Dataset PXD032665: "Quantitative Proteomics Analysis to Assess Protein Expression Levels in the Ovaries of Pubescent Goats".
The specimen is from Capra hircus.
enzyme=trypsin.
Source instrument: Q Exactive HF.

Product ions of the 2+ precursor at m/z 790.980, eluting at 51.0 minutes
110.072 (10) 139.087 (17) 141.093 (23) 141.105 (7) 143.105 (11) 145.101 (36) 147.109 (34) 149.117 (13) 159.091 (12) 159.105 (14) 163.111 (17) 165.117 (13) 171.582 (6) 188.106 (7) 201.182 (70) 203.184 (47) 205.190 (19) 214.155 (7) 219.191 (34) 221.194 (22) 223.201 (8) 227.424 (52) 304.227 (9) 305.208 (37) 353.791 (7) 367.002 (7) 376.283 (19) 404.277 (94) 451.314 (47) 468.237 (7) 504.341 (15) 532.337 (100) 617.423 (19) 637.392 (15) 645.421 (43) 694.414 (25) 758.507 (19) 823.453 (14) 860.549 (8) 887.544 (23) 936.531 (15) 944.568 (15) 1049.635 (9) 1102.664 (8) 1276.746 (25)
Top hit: [iTRAQ8plex]-VQILEGWK[iTRAQ8plex], probability 99%
PTMs: an iTRAQ 8-plex tag on the N-terminus and an iTRAQ 8-plex tag on K8
Molecular formula: C60[13C]14H121N17[15N]2O18
Matched intensity: 49%
Precursor neutral mass: 1579.945 Da
Stretches of unproven order: none
Explained peaks:
110.072 (10)[?] 139.087 (17)[?] 141.093 (23)[?] 141.105 (7)[?] 143.105 (11)[?] 145.101 (36)[?] 147.109 (34)[?] 149.117 (13)[?] 159.091 (12)[imm W] 159.105 (14)[?] 163.111 (17)[?] 165.117 (13)[?] 171.582 (6)[?] 188.106 (7)[?] 201.182 (70)[?] 203.184 (47)[?] 205.190 (19)[?] 214.155 (7)[?] 219.191 (34)[?] 221.194 (22)[?] 223.201 (8)[?] 227.424 (52)[?] 304.227 (9)[?] 305.208 (37)[tag ion] 353.791 (7)[?] 367.002 (7)[?] 376.283 (19)[a1] 404.277 (94)[b1] 451.314 (47)[y1] 468.237 (7)[?] 504.341 (15)[a2] 532.337 (100)[b2] 617.423 (19)[a3] 637.392 (15)[y2] 645.421 (43)[b3] 694.414 (25)[y3] 758.507 (19)[b4] 823.453 (14)[y4] 860.549 (8)[?] 887.544 (23)[b5] 936.531 (15)[y5] 944.568 (15)[b6] 1049.635 (9)[y6] 1102.664 (8)[?] 1276.746 (25)[?]